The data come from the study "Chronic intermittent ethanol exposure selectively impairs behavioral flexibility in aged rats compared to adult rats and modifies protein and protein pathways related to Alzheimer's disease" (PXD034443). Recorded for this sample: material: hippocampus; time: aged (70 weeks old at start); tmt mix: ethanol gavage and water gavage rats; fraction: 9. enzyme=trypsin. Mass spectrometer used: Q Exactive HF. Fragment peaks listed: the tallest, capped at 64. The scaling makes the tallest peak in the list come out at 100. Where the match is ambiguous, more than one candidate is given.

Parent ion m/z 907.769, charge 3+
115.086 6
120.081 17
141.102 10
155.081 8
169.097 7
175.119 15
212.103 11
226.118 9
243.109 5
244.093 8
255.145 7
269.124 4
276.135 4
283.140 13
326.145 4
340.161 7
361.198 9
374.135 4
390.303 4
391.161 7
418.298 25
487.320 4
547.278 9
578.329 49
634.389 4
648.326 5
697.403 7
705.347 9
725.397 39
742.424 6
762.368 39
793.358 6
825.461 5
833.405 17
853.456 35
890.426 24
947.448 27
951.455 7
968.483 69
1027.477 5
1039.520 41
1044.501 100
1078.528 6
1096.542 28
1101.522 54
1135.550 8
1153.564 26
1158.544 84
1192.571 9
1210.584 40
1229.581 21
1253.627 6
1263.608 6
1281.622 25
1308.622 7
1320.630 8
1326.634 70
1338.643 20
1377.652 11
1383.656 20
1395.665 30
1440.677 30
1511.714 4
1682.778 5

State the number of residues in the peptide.
It has 26 residues.

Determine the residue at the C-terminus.
Arginine, i.e. R.

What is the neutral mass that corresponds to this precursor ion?
The calculation (m/z − 1.00728) × 3 returns 2720.285 Da.

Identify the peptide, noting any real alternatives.
[+304.2071]-LC[+57.0215]FQDAGGGAGGPAGGPGGAGGTWWR
Chance of being right: 0.99
Could also be: none

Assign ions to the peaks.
[(175.119, "y1"), (361.198, "y2"), (547.278, "y3"), (648.326, "y4"), (705.347, "y5"), (762.368, "y6"), (833.405, "y7"), (890.426, "y8"), (947.448, "y9"), (1044.501, "y10"), (1101.522, "y11"), (1158.544, "y12"), (1229.581, "y13"), (1326.634, "y14"), (1383.656, "y15"), (1440.677, "y16"), (1511.714, "y17"), (1682.778, "y20"), (418.298, "b1"), (578.329, "b2"), (725.397, "b3"), (853.456, "b4"), (968.483, "b5"), (1039.520, "b6"), (1096.542, "b7"), (1153.564, "b8"), (1210.584, "b9"), (1281.622, "b10"), (1338.643, "b11"), (1395.665, "b12"), (1027.477, "y10-17"), (1308.622, "y14-18"), (951.455, "b5-17"), (1078.528, "b7-18"), (1135.550, "b8-18"), (1192.571, "b9-18"), (1263.608, "b10-18"), (1320.630, "b11-18"), (1377.652, "b12-18"), (390.303, "a1"), (697.403, "a3"), (825.461, "a4"), (1253.627, "a10"), (141.102, "internal-PA-28"), (155.081, "internal-GP"), (169.097, "internal-PA"), (212.103, "internal-GGP"), (226.118, "internal-GPA"), (243.109, "internal-AGGG"), (244.093, "internal-QD"), (269.124, "internal-GGPG"), (276.135, "internal-FQ"), (283.140, "internal-AGGP"), (340.161, "internal-PGGAG"), (391.161, "internal-FQD"), (120.081, "F immonium")]

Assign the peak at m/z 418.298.
The ion observed at m/z 418.298 is b1. It represents the first residue (L), charge 1+.

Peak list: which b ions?
b1, b2, b3, b4, b5, b6, b7, b8, b9, b10, b11 and b12.

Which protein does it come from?
Voltage-gated potassium channel KCNC3 (Kcnc3, Q01956), residues 246 to 271.